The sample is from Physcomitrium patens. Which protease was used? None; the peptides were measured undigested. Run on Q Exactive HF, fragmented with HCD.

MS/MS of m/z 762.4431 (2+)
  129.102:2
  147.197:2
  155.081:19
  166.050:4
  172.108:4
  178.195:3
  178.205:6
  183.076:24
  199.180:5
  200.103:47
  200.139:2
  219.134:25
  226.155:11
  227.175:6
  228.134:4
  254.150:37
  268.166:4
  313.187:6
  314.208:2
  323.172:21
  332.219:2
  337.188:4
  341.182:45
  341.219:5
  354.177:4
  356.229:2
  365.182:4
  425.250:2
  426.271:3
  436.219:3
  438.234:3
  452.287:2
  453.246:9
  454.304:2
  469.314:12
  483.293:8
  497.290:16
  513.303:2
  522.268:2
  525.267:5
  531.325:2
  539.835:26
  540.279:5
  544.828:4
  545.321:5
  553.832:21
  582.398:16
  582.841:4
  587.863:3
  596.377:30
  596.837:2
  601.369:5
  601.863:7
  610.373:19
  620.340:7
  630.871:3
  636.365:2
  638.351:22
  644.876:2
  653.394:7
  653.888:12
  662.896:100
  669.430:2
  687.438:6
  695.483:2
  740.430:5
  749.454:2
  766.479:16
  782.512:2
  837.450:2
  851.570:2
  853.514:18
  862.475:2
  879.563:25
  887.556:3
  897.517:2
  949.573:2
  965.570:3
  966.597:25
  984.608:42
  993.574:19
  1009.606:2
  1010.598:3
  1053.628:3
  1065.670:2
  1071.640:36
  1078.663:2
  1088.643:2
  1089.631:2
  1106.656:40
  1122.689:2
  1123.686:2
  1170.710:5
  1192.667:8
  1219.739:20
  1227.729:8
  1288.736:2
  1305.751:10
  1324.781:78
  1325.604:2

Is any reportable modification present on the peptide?
None to report.

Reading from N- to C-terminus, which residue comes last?
Serine, S.

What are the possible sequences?
1. AQPGVSPSLKNLLLS (0.99)

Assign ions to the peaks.
155.081 internal PG, 172.108 a2, 183.076 b2-NH3, 199.180 internal LL-CO, 200.103 b2, 200.139 internal NL-CO, 219.134 y2, 227.175 internal LL, 228.134 internal NL, 254.150 internal PGV, 314.208 y3-H2O, 332.219 y3, 341.182 internal PGVS, 341.219 internal NLL, 354.177 b4, 356.229 internal LKN, 425.250 a5, 426.271 internal PSLK, 436.219 b5-NH3, 438.234 internal PGVSP, 453.246 b5, 454.304 internal NLLL, 469.314 internal LKNL, 522.268 b6-H2O, 525.267 internal PGVSPS, 540.279 b6, 596.837 b12^2+, 653.394 internal PSLKNL, 653.888 y13-H2O^2+, 662.896 y13^2+, 669.430 y6-H2O, 687.438 y6, 782.512 y7-H2O, 837.450 b9, 887.556 y8, 966.597 y9-H2O, 984.608 y9, 1053.628 y10-H2O, 1071.640 y10, 1170.710 y11, 1192.667 b12, 1227.729 y12, 1288.736 b13-NH3, 1305.751 b13, 1324.781 y13

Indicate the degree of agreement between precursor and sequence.
The mass error is -0.2 ppm, as the calculated m/z is 762.4432.

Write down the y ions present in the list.
y2, y3, y6, y8, y9, y10, y11, y12 and y13.

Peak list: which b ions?
b2, b4, b5, b6, b9, b12 and b13.

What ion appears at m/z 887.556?
The annotation at m/z 887.556 is y8, which stands for the last 8 residues (SLKNLLLS), charge 1+.